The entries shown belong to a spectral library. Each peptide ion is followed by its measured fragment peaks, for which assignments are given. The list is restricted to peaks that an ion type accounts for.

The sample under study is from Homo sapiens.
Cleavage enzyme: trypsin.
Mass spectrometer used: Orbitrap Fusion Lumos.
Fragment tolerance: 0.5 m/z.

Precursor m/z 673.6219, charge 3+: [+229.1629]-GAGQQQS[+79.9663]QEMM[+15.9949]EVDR
272.31	15	y2-18 or b4^2
290.21	51	y2
336.31	19	b5^2
358.29	18	b2
389.25	35	y3
398.86	13	y6^2
400.33	27	b6^2
415.40	19	b3
434.89	81	b7-98^2
498.89	24	b8-98^2
518.51	70	y4 or y8-18^2
527.59	16	y8^2
561.95	33	y9-98^2
563.43	68	b9-98^2
612.43	100	b9^2
626.00	30	y10-98^2
665.51	69	y5
671.42	32	b5
702.49	29	b11-98^2
739.08	12	y11^2
751.51	27	b11^2
767.04	30	b12-98^2
796.44	74	y6
799.65	51	b6
816.20	79	b12^2
865.53	34	b13^2
868.55	17	b7-98
874.06	12	b14-98^2
925.43	36	y7
1036.48	11	y8-17
1053.46	40	y8
Reliability: 90%
Lower-ranked matches: [+229.1629]-GAGQQQS[+79.9663]QEM[+15.9949]MEVDR 5%

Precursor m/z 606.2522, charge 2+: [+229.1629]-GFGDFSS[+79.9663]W
205.14	8	y1
274.12	7	y2-98
361.08	7	y3-98
372.12	8	y2
459.11	15	y3
491.26	8	b3
588.30	100	b4-18
589.40	19	b4-18 isotope
597.48	34	precursor-18^2
753.41	20	b5
840.52	25	b6
909.44	28	b7-98
1007.46	15	b7
Reliability: 98%

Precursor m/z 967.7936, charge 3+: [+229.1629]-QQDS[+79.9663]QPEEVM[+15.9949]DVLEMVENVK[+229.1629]
376.24	34	y1
377.14	5	y1 isotope
475.32	9	y2
589.38	13	y3
590.53	6	y3 isotope
701.36	10	y4-17
702.39	4	y4-17 isotope
718.44	28	y4
719.50	6	y4 isotope
807.27	8	b11^2 or b12-98^2
817.42	14	y5
818.55	7	y5 isotope
856.74	20	b12^2
977.59	17	b14^2
1043.08	7	b15^2
1043.78	9	b16-98^2
1077.60	6	y7
1251.55	5	b8
1264.02	100	b19^2
Reliability: 99%